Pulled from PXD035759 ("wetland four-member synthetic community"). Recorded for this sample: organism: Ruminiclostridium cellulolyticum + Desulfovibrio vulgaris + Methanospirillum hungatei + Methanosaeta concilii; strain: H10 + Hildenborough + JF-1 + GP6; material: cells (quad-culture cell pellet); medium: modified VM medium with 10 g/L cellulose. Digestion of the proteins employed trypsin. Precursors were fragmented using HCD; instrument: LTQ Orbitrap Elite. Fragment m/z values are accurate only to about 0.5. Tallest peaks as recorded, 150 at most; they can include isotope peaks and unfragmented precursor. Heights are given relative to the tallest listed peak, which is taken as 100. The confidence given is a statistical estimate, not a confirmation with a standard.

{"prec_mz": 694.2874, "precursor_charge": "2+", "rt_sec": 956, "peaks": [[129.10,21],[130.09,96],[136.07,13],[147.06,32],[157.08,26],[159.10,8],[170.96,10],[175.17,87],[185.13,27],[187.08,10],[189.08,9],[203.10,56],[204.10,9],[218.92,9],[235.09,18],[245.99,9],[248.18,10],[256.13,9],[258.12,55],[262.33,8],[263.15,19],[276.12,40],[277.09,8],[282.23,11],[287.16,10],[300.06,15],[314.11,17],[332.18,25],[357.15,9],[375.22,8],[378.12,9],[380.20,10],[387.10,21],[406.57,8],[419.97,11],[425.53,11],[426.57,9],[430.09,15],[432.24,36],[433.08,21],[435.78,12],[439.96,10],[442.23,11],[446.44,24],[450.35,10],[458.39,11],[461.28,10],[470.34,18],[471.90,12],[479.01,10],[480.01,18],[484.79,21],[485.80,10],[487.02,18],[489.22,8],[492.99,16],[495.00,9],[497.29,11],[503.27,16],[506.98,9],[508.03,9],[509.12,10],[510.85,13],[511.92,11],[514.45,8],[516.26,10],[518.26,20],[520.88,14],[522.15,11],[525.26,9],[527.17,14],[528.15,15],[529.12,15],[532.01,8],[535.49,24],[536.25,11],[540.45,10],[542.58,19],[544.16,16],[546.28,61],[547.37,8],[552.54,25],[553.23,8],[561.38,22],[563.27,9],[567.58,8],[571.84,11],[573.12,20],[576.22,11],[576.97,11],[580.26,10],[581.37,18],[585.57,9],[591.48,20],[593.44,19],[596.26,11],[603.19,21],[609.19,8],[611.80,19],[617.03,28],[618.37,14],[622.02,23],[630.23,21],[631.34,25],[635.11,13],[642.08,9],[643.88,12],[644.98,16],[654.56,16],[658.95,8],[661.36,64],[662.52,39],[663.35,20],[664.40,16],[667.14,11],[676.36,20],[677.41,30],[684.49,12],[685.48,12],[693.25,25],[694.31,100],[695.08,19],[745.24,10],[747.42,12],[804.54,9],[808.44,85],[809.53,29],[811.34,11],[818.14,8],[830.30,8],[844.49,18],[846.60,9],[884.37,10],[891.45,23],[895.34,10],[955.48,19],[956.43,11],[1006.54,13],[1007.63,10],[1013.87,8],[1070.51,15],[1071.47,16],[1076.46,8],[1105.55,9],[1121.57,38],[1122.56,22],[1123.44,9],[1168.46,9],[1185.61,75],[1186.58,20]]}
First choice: TTDDM(ox)FDNGVEK - confident
PTMs: oxidation on M5
Elemental formula: C56H86N14O25S
Precursor error: -0.5 ppm
Share of listed intensity explained: 31%
Backbone bonds with an ion: 10 of 11
Protein match: Pyruvate kinase (Ccel_2569, B8I6Q5)
Location: 425-436
Taxon: Ruminiclostridium cellulolyticum
Measured neutral mass: 1386.560 Da
Residues whose order the peaks leave open: none
Ions assigned:
129.10 y1-H2O+
130.09 y1-NH3+
147.06 y1+
175.17 a2+
185.13 b2-H2O+
203.10 b2+
258.12 y2-H2O+
276.12 y2+
375.22 y3+
432.24 y4+
546.28 y5+
547.37 y5+ isotope
580.26 b5+
661.36 y6+
808.44 y7+
809.53 y7+ isotope
955.48 y8+
956.43 y8+ isotope
1070.51 y9+
1185.61 y10+
1186.58 y10+ isotope